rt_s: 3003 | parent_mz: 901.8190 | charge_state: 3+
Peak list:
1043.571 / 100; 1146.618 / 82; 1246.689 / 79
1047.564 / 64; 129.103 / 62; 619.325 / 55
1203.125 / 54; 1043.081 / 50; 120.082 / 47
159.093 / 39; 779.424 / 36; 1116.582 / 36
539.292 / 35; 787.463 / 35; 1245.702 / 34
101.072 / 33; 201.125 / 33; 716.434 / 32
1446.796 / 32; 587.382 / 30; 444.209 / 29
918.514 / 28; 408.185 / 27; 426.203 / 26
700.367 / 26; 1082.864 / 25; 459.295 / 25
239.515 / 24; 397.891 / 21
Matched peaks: y5 (459.30), y6 (587.38), y7 (716.43), y8 (787.46), y9 (918.51), y10 (1047.56), y11 (1146.62), y19++ (1043.08), b6 (619.33), b10 (1116.58), b14++ (779.42), y1-H2O (129.10), y2-NH3 (201.13), Imm-Q (101.07), Imm-F (120.08), Imm-W (159.09)
What it could be:
1. NGKTFAPITWEQALVEMAEKLGAAK (confidence 90%)
Modifications: none
Theoretical neutral mass: 2702.4102 Da
Matched intensity: 57%
Backbone bonds with an ion: 9 of 24
Protein: Molybdopterin oxidoreductase (C3Y92_08225, A0A4P6HJE4)
Protein positions: 115-139
Residues whose order the peaks leave open: N1-A6, P7-W10, E11-L14, L21-K25

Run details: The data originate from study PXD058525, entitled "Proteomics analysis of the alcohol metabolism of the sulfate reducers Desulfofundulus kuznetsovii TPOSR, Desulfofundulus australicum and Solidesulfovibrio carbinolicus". Conditions of this sample: material: cells; genotype: wild type; treatment: electron donor: ethanol; dose: 20 mM; medium: sulfate basal medium with cobalt and vitamin B12; time: mid-exponential phase. Protease used: trypsin. The instrument was Orbitrap Exploris 480, and the fragmentation method was HCD.